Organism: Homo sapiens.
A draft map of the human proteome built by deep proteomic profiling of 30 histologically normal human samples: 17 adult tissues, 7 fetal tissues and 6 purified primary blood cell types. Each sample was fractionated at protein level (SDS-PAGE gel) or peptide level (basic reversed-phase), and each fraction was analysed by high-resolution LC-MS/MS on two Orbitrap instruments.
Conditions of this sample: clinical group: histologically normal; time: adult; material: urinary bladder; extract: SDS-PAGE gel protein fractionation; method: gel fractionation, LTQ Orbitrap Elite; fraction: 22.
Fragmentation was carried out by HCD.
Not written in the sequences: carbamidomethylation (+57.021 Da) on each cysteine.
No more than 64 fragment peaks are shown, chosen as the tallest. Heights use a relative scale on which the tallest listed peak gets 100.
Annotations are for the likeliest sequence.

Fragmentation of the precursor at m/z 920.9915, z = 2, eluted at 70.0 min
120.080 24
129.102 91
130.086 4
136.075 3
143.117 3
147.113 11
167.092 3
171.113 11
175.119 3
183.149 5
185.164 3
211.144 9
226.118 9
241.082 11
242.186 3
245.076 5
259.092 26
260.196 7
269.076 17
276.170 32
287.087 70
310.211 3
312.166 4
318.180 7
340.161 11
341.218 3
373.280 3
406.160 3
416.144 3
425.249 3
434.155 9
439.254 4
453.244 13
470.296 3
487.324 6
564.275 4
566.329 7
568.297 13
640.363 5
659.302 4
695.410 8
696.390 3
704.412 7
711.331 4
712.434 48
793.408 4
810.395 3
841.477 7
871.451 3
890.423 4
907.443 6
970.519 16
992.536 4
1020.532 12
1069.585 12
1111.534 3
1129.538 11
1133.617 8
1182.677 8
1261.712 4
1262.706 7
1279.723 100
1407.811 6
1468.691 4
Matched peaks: F immonium = 120.080; y1-H2O = 129.102; y1-NH3 = 130.086; y1 = 147.113; int PL-CO = 183.149; int PL = 211.144; int PQ = 226.118; y2-H2O = 242.186; a2 = 259.092; y2 = 260.196; b2-H2O = 269.076; int FK = 276.170; b2 = 287.087; int PLV = 310.211; int PQN = 340.161; int NLI = 341.218; y3 = 373.280; a3 = 406.160; b3-H2O = 416.144; b3 = 434.155; int PLVE = 439.254; int PQNL = 453.244; y4-NH3 = 470.296; y4 = 487.324; int PQNLI = 566.329; int PLVEE = 568.297; y11^2+ = 640.363; b5 = 659.302; y6-NH3 = 695.410; y12^2+ = 704.412; y6 = 712.434; y7 = 841.477; b7 = 871.451; y8 = 970.519; y9 = 1069.585; b9-H2O = 1111.534; b9 = 1129.538; y10 = 1182.677; y11-H2O = 1261.712; y11-NH3 = 1262.706; y11 = 1279.723; y12 = 1407.811; b12 = 1468.691
Suggested sequence: [Acetyl]-DEFKPLVEEPQNLIK
Confidence: very high
Next best: none
Error: +3.6 ppm | Explained intensity: 85% | Bond coverage: 12 of 14 | From protein: Albumin (ALB, P02768) | Measured neutral mass: 1839.968 Da | Residues whose order the peaks leave open: D1-E2, P10-Q11